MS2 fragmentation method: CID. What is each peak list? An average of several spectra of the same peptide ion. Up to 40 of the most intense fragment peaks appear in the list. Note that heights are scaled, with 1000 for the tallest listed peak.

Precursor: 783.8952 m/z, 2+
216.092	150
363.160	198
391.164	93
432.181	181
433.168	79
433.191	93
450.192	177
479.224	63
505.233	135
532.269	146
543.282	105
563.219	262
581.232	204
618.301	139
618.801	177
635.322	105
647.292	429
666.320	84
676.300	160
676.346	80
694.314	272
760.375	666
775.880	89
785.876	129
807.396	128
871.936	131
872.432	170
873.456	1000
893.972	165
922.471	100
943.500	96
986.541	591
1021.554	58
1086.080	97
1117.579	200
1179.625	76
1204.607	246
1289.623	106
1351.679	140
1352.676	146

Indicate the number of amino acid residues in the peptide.
Peptide length = 13 residues.

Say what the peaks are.
873.456 y_7, 760.375 y_6, 986.541 y_8, 647.292 y_5, 694.314 b_6, 563.219 b_5-H2O, 1204.607 y_10, 581.232 b_5, 1117.579 y_9, 363.160 b_3, 432.181 b_4-H2O, 450.192 b_4, 676.300 b_6-H2O, 216.092 b_2, 1352.676 y_11 isotope, 532.269 y_4, 1351.679 y_11, 807.396 b_7, 433.191 b_4-H2O isotope, 666.320 a_6, 676.346 y_11^2, 433.168 b_4-NH3, 479.224 internal FSMI

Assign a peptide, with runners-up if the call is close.
1. SQFSMIILDDIER, firm, 99%

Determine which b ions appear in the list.
b2, b3, b4, b5, b6 and b7.